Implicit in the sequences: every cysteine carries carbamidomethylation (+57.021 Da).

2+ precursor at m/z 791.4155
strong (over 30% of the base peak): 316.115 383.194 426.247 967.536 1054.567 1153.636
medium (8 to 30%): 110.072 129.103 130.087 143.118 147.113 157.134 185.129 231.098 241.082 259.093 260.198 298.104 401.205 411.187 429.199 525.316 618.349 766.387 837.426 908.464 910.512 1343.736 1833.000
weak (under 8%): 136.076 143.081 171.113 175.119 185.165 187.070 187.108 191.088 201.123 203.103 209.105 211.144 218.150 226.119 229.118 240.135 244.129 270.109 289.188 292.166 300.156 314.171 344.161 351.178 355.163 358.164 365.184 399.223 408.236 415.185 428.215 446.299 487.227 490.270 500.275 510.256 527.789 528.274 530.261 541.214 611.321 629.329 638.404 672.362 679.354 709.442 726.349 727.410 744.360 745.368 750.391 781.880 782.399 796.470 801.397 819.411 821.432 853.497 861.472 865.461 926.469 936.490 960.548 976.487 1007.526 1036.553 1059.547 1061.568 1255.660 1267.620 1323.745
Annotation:
y1: 147.113
y2: 218.150
y3: 289.188
y4: 426.247
y5: 525.316
y6: 638.404
y7: 709.442
y8: 796.470
y9: 853.497
y10: 910.512
y11: 967.536
y12: 1054.567
y12^2: 527.789
y13: 1153.636
y15: 1323.745
b2: 259.093
b3: 316.115
b4: 429.199
y1-H2O: 129.103
y1-NH3: 130.087
y2-NH3: 201.123
y4-H2O: 408.236
y12-H2O: 1036.553
b2-H2O: 241.082
b3-H2O: 298.104
b4-H2O: 411.187
b5-H2O: 510.256
a2: 231.098
a4: 401.205
internal-AA: 143.081
internal-GI-CO: 143.118
internal-AL-CO: 157.134
internal-GI: 171.113
internal-AL: 185.129
internal-EG: 187.070
internal-VS: 187.108
internal-HA: 209.105
internal-VSG-H2O: 226.119
internal-VSG: 244.129
internal-EGI: 300.156
internal-EGIV: 399.223
imm(H): 110.072
Proposed peptide: EEGIVSGGGSALVHAAK
How sure: confident, 99%
Theoretical neutral mass: 1580.8158 Da
Precursor mass error: +0.4 ppm
Share of listed intensity explained: 66%
Species: Streptomyces rimosus
Termini: one end was not made by the enzyme
Stretches of unproven order: none

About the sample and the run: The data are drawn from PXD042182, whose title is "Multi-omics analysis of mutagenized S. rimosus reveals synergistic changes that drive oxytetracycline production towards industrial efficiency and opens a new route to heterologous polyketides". The sample derives from Streptomyces rimosus subsp. rimosus. Sample details: material: cells. Enzymatic digestion was performed using trypsin. MS/MS acquired on Q Exactive HF. These are deconvoluted peaks, so an ion of higher charge, the precursor included, can appear at its 1+ m/z.